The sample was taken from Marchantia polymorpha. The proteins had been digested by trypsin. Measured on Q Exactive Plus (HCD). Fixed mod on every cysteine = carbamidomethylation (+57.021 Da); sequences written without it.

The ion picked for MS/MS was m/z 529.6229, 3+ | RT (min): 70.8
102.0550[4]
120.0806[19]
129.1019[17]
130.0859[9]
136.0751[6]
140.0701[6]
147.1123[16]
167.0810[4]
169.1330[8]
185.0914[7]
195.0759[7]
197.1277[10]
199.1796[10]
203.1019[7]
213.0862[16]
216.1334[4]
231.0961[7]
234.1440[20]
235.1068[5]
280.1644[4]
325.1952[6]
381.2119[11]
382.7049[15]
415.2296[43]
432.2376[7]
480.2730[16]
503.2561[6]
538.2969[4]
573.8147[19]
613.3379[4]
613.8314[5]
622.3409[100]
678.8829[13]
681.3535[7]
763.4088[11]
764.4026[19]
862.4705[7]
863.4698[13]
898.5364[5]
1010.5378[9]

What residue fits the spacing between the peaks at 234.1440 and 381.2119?
Delta = 147.0679; match: phenylalanine (F) (residue mass 147.0684).

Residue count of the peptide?
Its length is 14 residues.

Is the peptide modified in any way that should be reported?
Nope.

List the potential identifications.
* ETLPARPLNDVFSK - 0.99

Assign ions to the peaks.
147.1123 = y1, 234.1440 = y2, 381.2119 = y3, 538.2969 = y9++, 573.8147 = y10++, 622.3409 = y11++, 415.2296 = y11+++, 678.8829 = y12++, 231.0961 = b2, 129.1019 = y1-H2O, 130.0859 = y1-NH3, 216.1334 = y2-H2O, 613.3379 = y11-H2O++, 613.8314 = y11-NH3++, 213.0862 = b2-H2O, 102.0550 = a1, 203.1019 = a2, 235.1068 = int(FS), 325.1952 = int(PAR), 120.0806 = F immonium